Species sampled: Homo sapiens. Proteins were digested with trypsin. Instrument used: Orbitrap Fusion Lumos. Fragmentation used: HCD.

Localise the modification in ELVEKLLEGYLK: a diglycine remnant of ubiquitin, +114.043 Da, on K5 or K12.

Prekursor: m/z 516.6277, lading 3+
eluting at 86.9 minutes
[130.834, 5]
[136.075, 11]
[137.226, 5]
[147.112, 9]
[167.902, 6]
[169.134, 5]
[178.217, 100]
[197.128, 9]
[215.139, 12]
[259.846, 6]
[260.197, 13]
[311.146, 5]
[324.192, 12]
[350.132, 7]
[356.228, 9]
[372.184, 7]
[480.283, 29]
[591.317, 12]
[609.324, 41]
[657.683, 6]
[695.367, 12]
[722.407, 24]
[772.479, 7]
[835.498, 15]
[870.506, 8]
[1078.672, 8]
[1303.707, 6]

The modification is on K5: ELVEK(+114.04)LLEGYLK. Putting the modification on K5 matches y4 at 480.283, y5 at 609.324 and y6 at 722.407; putting it on K12 does not.

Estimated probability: 0.99
Annotation: 136.08 (Imm-Y), 147.11 (y1), 215.14 (a2), 260.20 (y2), 324.19 (b3-H2O), 350.13 (internal EGY), 356.23 (internal K(+114.04)L), 480.28 (y4), 591.32 (y5-H2O), 609.32 (y5), 695.37 (b5-H2O), 722.41 (y6), 835.50 (y7)